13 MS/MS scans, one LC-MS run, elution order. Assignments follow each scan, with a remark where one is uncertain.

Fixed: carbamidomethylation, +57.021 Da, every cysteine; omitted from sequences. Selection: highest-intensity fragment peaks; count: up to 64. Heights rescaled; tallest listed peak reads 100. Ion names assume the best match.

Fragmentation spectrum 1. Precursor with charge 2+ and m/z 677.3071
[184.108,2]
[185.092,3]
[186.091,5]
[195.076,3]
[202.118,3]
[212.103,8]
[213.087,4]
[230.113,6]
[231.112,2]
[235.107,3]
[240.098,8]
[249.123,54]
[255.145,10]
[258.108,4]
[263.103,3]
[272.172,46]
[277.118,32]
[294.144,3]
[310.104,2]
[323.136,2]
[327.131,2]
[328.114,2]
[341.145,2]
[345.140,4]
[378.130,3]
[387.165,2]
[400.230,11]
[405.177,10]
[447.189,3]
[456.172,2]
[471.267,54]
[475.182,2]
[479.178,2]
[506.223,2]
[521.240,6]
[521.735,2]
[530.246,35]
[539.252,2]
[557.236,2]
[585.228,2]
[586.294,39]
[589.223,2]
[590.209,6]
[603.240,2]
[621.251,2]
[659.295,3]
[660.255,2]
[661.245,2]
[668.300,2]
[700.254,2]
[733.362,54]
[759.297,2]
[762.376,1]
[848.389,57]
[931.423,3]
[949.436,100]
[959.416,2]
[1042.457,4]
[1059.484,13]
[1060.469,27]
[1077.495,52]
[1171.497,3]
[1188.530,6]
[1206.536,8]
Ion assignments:
202.118  internal QT-CO
212.103  internal QT-H2O
230.113  internal QT
235.107  internal DF-CO
240.098  internal EQ-H2O
249.123  a2
255.145  y2-NH3
258.108  internal EQ
263.103  internal DF
272.172  y2
277.118  b2
327.131  internal QTD-H2O
345.140  internal QTD
378.130  internal DFD
387.165  b3-H2O
400.230  y3
405.177  b3
471.267  y4
479.178  internal TDFD
506.223  b4
530.246  y9-H2O++
539.252  y9++
586.294  y5
603.240  b5-H2O
621.251  b5
668.300  p-H2O++
733.362  y6
848.389  y7
931.423  y8-H2O
949.436  y8
1059.484  y9-H2O
1060.469  y9-NH3
1077.495  y9
1188.530  y10-H2O
1206.536  y10
First choice: FEQTDFDAQPR 99%
Formula: C59H84N16O21 | Theoretical neutral mass: 1352.5997 Da | Cleavages seen: 9 of 10 | Protein match: NADH-ubiquinone oxidoreductase-like protein (CTHT_0026400, G0S6J1) | Observed mass: 1352.600 Da

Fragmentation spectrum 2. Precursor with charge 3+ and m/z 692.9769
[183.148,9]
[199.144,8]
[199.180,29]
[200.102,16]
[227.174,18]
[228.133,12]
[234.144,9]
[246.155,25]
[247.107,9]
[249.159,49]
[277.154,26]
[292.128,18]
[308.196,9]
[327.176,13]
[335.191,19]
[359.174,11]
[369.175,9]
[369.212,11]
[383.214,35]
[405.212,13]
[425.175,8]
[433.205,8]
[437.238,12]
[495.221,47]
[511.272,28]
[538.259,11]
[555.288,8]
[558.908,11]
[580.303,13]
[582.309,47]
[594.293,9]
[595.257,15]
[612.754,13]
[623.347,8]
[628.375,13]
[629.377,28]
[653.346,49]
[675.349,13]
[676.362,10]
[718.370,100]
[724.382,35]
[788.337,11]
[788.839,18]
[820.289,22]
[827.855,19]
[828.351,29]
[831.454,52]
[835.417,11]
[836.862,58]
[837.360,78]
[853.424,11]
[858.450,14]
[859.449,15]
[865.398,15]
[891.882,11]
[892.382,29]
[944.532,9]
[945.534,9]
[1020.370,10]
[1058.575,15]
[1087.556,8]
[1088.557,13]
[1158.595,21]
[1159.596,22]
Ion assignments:
246.155  y2
249.159  a2
277.154  b2
308.196  internal PPI
327.176  y6++
383.214  y3
405.212  b3
511.272  y4
582.309  y5
653.346  y6
724.382  y7
788.337  y14++
788.839  y14++ iso1
827.855  y15-H2O++
828.351  y15-NH3++
835.417  y8-H2O
836.862  y15++
837.360  y15++ iso1
853.424  y8
865.398  b7
891.882  y16-H2O++
892.382  y16-NH3++
First choice: IYQPPIEEDDEAAAQHAR plus an aluminium ion in place of three protons (+23.958 Da), site not determined 90%
Protein match: Putative GTP binding protein (CTHT_0061230, G0SF92) | Observed mass: 2075.909 Da

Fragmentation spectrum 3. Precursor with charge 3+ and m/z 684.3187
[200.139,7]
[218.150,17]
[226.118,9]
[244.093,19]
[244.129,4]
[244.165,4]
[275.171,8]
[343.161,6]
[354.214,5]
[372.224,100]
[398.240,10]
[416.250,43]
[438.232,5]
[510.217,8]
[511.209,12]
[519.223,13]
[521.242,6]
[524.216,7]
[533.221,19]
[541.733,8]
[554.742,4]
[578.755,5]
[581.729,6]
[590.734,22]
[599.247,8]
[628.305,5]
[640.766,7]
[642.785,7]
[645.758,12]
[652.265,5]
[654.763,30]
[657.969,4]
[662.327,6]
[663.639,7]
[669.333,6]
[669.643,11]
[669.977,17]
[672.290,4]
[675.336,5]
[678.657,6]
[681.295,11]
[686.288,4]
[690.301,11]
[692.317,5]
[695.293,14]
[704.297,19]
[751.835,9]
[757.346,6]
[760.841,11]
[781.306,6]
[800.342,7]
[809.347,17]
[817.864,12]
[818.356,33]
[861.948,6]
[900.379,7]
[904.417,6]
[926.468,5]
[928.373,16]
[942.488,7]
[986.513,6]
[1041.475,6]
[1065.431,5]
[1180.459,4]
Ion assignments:
200.139  y2-H2O
218.150  y2
244.093  b2
343.161  b3
398.240  y4-H2O
416.250  y4
524.216  b8-H2O++
533.221  b8++
581.729  b9-H2O++
590.734  b9++
645.758  b10-H2O++
652.265  b5
654.763  b10++
695.293  b11-H2O++
704.297  b11++
751.835  b12-H2O++
760.841  b12++
781.306  b6
809.347  b13-H2O++
818.356  b13++
900.379  a7
928.373  b7
986.513  y9
1065.431  b8
1180.459  b9
First choice: DQVEREFHDQVIDPTAK, carrying an aluminium ion in place of three protons (+23.958 Da) at an undetermined site 90%
Protein match: NADH dehydrogenase (Ubiquinone)-like protein (CTHT_0048740, G0SB35) | Observed mass: 2049.934 Da

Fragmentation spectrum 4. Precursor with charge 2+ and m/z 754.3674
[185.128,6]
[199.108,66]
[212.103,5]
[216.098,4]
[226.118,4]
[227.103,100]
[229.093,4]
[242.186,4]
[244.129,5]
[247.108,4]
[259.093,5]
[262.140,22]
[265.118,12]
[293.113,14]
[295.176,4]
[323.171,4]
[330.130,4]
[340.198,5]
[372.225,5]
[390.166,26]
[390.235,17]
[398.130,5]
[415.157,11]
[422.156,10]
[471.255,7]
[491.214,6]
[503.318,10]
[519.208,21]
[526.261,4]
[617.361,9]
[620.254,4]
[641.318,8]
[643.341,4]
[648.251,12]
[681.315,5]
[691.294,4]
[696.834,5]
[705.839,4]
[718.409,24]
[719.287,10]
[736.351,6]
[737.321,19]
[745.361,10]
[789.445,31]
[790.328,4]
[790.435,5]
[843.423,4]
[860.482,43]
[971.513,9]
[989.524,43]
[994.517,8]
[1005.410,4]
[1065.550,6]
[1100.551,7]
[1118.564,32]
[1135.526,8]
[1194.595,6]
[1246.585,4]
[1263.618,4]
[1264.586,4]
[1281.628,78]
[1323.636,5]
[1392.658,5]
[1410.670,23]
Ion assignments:
199.108  a2
216.098  internal TN
227.103  b2
242.186  internal LK
244.129  y2-H2O
259.093  internal EE
262.140  y2
265.118  internal EY-CO
293.113  internal EY
330.130  internal EEA
372.225  y3-H2O
390.166  b3
390.235  y3
422.156  internal EYE
471.255  internal NLKD
491.214  a4
503.318  y4
519.208  b4
617.361  y5
620.254  a5
641.318  y11++
648.251  b5
681.315  b12++
691.294  a6
696.834  y12-H2O++
705.839  y12++
718.409  y6
719.287  b6
745.361  p-H2O++
789.445  y7
790.328  b7
860.482  y8
971.513  y9-H2O
989.524  y9
1005.410  b9
1100.551  y10-H2O
1118.564  y10
1246.585  b11
1263.618  y11-H2O
1281.628  y11
1392.658  y12-H2O
1410.670  y12
First choice: PEYEEAATNLKDK 99%
Formula: C65H102N16O25 | Theoretical neutral mass: 1506.7202 Da | Cleavages seen: 12 of 12 | Protein match: Protein disulfide-isomerase (CTHT_0067360, G0SGS2) | Observed mass: 1506.720 Da

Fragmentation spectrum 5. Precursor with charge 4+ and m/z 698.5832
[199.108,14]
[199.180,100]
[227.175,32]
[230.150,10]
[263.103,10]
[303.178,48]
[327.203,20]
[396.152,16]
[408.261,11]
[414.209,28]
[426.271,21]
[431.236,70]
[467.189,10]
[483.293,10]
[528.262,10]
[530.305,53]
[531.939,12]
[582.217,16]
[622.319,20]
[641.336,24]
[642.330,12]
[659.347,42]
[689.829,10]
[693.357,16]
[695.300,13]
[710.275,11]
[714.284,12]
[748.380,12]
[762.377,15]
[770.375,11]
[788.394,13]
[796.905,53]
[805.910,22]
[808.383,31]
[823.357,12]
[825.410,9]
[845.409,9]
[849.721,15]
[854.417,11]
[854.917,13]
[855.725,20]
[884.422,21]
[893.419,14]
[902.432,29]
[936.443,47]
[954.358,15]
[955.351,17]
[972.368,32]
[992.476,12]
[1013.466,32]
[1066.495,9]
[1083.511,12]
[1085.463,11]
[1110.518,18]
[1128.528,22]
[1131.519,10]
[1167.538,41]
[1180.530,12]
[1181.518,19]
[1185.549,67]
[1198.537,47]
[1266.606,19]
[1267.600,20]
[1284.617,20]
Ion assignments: none made
First choice: no peptide assigned
Observed mass: 2790.304 Da

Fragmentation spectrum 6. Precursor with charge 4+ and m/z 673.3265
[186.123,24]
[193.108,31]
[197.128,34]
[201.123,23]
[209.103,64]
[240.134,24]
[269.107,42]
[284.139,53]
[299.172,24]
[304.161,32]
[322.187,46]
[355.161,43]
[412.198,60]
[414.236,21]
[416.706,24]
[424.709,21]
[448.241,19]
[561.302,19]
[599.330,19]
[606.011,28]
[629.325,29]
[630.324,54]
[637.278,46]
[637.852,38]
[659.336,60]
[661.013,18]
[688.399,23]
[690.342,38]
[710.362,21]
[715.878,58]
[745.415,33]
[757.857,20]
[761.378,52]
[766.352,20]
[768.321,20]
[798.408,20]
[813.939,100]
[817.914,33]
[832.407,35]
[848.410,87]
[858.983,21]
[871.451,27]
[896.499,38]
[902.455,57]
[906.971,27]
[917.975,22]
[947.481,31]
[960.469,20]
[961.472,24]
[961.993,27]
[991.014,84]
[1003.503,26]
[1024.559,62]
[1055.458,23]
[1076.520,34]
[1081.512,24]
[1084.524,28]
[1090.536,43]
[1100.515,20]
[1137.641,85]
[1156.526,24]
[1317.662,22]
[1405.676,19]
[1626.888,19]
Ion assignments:
269.107  b2
304.161  y2
424.709  y7++
561.302  y4
637.278  b6
690.342  y5
757.857  b14++
761.378  y6
768.321  b7
817.914  y14++
848.410  y7
917.975  y16++
947.481  y8
1055.458  b10
1076.520  y9
1084.524  y19++
1405.676  y12
First choice: HMGPVDMSTVTKETVEVSAEEKER via the M+1 peak 99%
Formula: C111H185N31O42S2 | Theoretical neutral mass: 2688.2735 Da | Cleavages seen: 15 of 23 | Protein match: L-lactate dehydrogenase (cytochrome) (CTHT_0032370, G0S561) | Observed mass: 2689.277 Da (M+1 peak)

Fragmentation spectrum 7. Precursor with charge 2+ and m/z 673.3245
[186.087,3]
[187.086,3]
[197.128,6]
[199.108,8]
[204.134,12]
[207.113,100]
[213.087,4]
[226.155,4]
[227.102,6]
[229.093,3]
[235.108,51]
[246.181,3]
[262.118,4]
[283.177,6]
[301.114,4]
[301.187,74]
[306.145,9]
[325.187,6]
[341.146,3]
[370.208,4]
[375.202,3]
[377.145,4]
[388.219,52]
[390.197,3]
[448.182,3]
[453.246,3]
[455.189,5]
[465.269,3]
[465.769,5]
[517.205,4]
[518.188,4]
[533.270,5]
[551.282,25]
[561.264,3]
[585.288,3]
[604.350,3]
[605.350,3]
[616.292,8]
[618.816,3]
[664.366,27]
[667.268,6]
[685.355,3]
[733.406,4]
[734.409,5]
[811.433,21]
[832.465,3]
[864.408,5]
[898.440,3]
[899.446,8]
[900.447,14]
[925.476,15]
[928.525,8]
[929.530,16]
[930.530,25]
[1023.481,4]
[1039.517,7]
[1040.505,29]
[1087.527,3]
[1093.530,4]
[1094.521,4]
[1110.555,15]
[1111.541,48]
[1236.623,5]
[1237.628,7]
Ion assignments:
204.134  y2
207.113  a2
235.108  b2
262.118  internal NF
283.177  y3-H2O
301.114  internal AN[Deamidated]N
301.187  y3
306.145  b3
370.208  y4-H2O
375.202  internal NFL
377.145  internal N[Deamidated]NF
388.219  y4
448.182  internal AN[Deamidated]NF
517.205  b5-H2O
518.188  b5-NH3
533.270  y5-H2O
551.282  y5
664.366  y6
811.433  y7
925.476  y8
1023.481  y9-NH3
1040.505  y9
1093.530  y10-H2O
1094.521  y10-NH3
1111.541  y10
First choice: AYAN[Deamidated]NFLYSPGK 98%
Formula: C63H88N14O19 | Theoretical neutral mass: 1344.6350 Da | Cleavages seen: 9 of 11 | Protein match: NADH dehydrogenase [ubiquinone] iron-sulfur protein 4, mitochondrial (CTHT_0039340, G0S3Y7) | Observed mass: 1344.634 Da

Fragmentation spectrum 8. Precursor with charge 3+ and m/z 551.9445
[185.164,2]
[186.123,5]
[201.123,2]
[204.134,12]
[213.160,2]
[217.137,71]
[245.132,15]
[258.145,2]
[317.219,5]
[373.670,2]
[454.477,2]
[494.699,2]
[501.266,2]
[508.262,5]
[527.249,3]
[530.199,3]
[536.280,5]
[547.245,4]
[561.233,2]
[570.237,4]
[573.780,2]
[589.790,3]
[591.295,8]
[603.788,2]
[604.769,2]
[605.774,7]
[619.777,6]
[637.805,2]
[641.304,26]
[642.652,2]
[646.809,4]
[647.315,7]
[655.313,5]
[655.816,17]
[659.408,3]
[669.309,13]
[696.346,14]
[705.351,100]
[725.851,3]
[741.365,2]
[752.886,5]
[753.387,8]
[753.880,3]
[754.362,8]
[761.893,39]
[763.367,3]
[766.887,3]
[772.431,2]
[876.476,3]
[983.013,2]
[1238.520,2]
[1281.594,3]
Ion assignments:
185.164  internal IV-CO
186.123  y2-H2O
204.134  y2
213.160  internal IV
217.137  a2
245.132  b2
317.219  y3
508.262  y15+++
591.295  y12++
646.809  y13-H2O++
655.816  y13++
659.408  y7
696.346  y14-H2O++
705.351  y14++
752.886  y15-H2O++
753.387  y15-H2O++ iso1
761.893  y15++
First choice: MIVENAGLEGSVVIGK + a calcium ion in place of two protons (+37.947 Da) (site open) 90%
Protein match: Mitochondrial heat shock protein 60-like protein (CTHT_0006080, G0RYB3) | Observed mass: 1652.812 Da

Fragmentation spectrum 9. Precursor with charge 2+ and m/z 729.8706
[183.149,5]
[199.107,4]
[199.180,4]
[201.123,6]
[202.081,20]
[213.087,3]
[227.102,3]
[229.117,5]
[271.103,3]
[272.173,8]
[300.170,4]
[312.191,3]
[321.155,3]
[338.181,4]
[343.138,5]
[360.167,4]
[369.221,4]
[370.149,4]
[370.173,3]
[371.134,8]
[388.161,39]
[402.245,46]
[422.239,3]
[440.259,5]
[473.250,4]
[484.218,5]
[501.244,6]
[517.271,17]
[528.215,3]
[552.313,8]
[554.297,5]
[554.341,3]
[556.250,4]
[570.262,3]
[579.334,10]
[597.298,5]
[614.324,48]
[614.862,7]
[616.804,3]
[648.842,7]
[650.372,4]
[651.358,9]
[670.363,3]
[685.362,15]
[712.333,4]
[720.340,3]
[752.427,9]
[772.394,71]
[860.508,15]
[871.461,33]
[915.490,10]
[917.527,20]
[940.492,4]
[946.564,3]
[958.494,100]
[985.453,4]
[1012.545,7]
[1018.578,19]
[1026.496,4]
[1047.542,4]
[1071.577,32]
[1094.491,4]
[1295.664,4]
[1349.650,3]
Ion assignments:
201.123  internal LS
202.081  b2
213.087  internal PN[Deamidated]
272.173  internal WL-CO
300.170  internal WL
360.167  a3
370.149  b3-H2O
371.134  b3-NH3
388.161  b3
402.245  y4
473.250  a4
484.218  b4-NH3
501.244  b4
517.271  y5
570.262  b5-H2O
597.298  y6-NH3
614.324  y6
685.362  y7
772.394  y8
871.461  y9
958.494  y10
1071.577  y11
First choice: SNWLSVSAPN[Deamidated]GGIR 99%
Formula: C63H99N19O21 | Theoretical neutral mass: 1457.7263 Da | Cleavages seen: 9 of 13 | Protein match: GOLD domain-containing protein (CTHT_0045130, G0S9A5) | Observed mass: 1457.727 Da

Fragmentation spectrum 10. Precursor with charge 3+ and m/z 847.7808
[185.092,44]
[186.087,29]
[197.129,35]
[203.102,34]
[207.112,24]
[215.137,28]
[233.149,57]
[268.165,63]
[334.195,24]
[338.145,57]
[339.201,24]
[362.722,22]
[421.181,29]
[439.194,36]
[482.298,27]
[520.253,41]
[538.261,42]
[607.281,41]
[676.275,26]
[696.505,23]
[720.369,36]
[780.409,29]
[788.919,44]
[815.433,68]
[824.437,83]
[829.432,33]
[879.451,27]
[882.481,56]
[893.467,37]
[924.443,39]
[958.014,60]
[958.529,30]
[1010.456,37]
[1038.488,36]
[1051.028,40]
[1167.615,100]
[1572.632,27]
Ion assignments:
185.092  internal TT-H2O
197.129  internal PV
203.102  internal TT
215.137  y2-H2O
233.149  y2
268.165  internal APV
334.195  y3
338.145  b3
339.201  internal APVA
421.181  b4-H2O
439.194  b4
482.298  internal PVTLA
520.253  b5-H2O
538.261  b5
607.281  b6-H2O
720.369  b7-H2O
780.409  b15-NH3++
788.919  b15++
815.433  b16-H2O++
824.437  b16++
893.467  y8
924.443  b9
958.014  b19++
958.529  y18++
1038.488  b10
First choice: EAHTVSIADNKPVTLAPVAYETTI via the M+1 peak 90%
Formula: C113H182N28O38 | Theoretical neutral mass: 2539.3170 Da | Cleavages seen: 11 of 23 | Protein match: 60S ribosomal protein l21-like protein (CTHT_0011760, G0S0Z3) | Observed mass: 2540.321 Da (M+1 peak)

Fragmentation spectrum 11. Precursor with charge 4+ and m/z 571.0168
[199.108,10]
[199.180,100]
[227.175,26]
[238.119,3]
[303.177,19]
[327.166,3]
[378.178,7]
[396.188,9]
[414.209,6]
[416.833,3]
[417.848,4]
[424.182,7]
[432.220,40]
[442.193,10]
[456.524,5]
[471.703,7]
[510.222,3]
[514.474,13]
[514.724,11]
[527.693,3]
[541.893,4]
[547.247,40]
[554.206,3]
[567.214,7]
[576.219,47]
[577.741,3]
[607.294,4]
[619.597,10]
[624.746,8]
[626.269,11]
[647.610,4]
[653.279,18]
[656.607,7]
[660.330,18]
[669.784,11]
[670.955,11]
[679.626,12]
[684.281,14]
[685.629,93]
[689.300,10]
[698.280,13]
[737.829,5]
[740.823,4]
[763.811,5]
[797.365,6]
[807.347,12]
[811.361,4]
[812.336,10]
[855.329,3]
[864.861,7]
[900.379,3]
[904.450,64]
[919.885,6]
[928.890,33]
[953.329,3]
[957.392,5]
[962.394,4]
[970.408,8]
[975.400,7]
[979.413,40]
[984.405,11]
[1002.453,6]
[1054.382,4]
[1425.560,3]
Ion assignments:
199.108  internal PT
199.180  a2
227.175  b2
303.177  y3
327.166  internal PTGA
414.209  y4-H2O
432.220  y4
442.193  internal PTGAD
514.474  y19++++
514.724  y19++++ iso1
547.247  y5
577.741  y10++
626.269  y11++
660.330  y6
669.784  y12++
807.347  y14++
864.861  y15++
900.379  y16++
904.450  y8
919.885  y17-H2O++
928.890  y17++
970.408  y18-H2O++
979.413  y18++
First choice: LIPTGADFQSPPDPFIDEGAR with a calcium ion in place of two protons (+37.947 Da) (unlocalised) 90%
Protein match: NADH-ubiquinone oxidoreductase 49 kDa subunit-like protein (CTHT_0057080, G0SCG0) | Observed mass: 2280.038 Da

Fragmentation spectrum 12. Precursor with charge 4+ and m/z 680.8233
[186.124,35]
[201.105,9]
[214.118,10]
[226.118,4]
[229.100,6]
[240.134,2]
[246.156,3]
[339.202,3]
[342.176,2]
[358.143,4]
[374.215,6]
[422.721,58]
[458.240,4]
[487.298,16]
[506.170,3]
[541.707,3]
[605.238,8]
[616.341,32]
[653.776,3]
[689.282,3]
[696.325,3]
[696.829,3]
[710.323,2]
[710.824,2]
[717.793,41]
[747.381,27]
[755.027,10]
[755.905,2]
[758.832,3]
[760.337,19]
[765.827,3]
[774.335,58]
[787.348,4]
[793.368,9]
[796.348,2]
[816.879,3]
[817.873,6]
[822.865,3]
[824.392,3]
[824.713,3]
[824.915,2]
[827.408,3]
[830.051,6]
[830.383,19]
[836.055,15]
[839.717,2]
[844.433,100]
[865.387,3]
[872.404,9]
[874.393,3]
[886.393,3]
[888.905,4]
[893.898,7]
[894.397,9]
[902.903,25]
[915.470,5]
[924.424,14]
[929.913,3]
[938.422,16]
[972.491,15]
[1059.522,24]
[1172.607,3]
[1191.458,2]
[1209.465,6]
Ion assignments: none made
First choice: none found
Observed mass: 2719.264 Da

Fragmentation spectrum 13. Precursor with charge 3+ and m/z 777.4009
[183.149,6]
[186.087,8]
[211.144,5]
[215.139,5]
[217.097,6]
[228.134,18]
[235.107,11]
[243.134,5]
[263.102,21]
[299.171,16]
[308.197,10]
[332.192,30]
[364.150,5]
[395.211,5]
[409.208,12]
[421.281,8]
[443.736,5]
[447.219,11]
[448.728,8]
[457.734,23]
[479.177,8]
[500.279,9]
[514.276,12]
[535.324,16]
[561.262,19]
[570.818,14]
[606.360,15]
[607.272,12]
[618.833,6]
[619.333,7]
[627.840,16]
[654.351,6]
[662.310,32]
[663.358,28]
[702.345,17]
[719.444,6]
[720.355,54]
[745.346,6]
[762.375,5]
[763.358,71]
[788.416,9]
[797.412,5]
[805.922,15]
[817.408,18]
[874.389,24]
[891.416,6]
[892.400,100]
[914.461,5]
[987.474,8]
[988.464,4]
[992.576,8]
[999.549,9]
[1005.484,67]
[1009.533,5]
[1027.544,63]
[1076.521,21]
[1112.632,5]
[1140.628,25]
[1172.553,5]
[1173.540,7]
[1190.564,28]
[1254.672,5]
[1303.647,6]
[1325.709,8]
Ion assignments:
183.149  internal LP-CO
186.087  internal NA
211.144  internal LP
215.139  internal LE-CO
228.134  internal LN
235.107  a2
243.134  internal LE
263.102  b2
299.171  internal LNA
308.197  internal LPP
332.192  y3
364.150  b3
409.208  b7++
421.281  internal LPPI
447.219  y4
448.728  b8-H2O++
457.734  b8++
479.177  b4
514.276  b9++
535.324  internal PPILN
561.262  y5
570.818  b10++
606.360  internal PPILNA
607.272  b5
618.833  b11-H2O++
619.333  b11-H2O++ iso1
627.840  b11++
654.351  b12-H2O++
662.310  y6
663.358  b12++
702.345  b6-H2O
720.355  b6
745.346  y7-H2O
763.358  y7
797.412  y15-NH3++
805.922  y15++
817.408  b7
874.389  y8-H2O
892.400  y8
914.461  b8
987.474  y9-H2O
988.464  y9-NH3
999.549  a9
1005.484  y9
1009.533  b9-H2O
1027.544  b9
1076.521  y10
1112.632  a10
1140.628  b10
1172.553  y11-H2O
1173.540  y11-NH3
1190.564  y11
1254.672  b11
1303.647  y12
1325.709  b12
First choice: FDTDKLPPILNALETTNN[Deamidated]GQK 98%
Formula: C102H164N26O36 | Theoretical neutral mass: 2329.1802 Da | Cleavages seen: 17 of 20 | Protein match: ATP synthase subunit beta (CTHT_0006240, G0RYC9) | Observed mass: 2329.181 Da

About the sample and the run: Source species: Thermochaetoides thermophila. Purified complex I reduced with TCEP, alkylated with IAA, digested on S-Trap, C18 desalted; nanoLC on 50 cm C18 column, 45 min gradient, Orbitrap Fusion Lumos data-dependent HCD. The protease here was trypsin. The peptide ions were fragmented by HCD; the mass spectrometer was Orbitrap Fusion Lumos.